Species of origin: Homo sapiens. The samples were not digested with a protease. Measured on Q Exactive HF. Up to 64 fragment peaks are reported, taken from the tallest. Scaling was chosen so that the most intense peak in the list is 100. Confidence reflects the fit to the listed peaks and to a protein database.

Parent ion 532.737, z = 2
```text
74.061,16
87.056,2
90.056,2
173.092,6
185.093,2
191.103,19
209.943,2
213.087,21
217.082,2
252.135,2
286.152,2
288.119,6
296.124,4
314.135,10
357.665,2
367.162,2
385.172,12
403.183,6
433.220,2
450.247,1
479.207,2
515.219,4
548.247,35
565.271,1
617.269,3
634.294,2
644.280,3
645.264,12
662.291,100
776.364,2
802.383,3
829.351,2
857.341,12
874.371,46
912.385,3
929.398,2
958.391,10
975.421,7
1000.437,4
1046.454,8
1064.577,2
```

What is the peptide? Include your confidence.
REFDNPDTA
Chance of being right: 99%
Other possibilities: none

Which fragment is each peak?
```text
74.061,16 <Imm-T>
87.056,2 <Imm-N>
90.056,2 <y1>
173.092,6 <y2-H2O>
185.093,2 <internal PD-CO>
191.103,19 <y2>
209.943,2 <unassigned>
213.087,21 <internal PD>
217.082,2 <internal DT>
252.135,2 <unassigned>
286.152,2 <b2>
288.119,6 <y3-H2O>
296.124,4 <internal PDT-H2O>
314.135,10 <internal PDT>
357.665,2 <unassigned>
367.162,2 <unassigned>
385.172,12 <y4-H2O>
403.183,6 <y4>
433.220,2 <b3>
450.247,1 <unassigned>
479.207,2 <b8-H2O++>
515.219,4 <unassigned>
548.247,35 <b4>
565.271,1 <unassigned>
617.269,3 <unassigned>
634.294,2 <a5>
644.280,3 <b5-H2O>
645.264,12 <b5-NH3>
662.291,100 <b5>
776.364,2 <unassigned>
802.383,3 <unassigned>
829.351,2 <unassigned>
857.341,12 <b7-NH3>
874.371,46 <b7>
912.385,3 <unassigned>
929.398,2 <unassigned>
958.391,10 <b8-NH3>
975.421,7 <b8>
1000.437,4 <unassigned>
1046.454,8 <unassigned>
1064.577,2 <unassigned>
```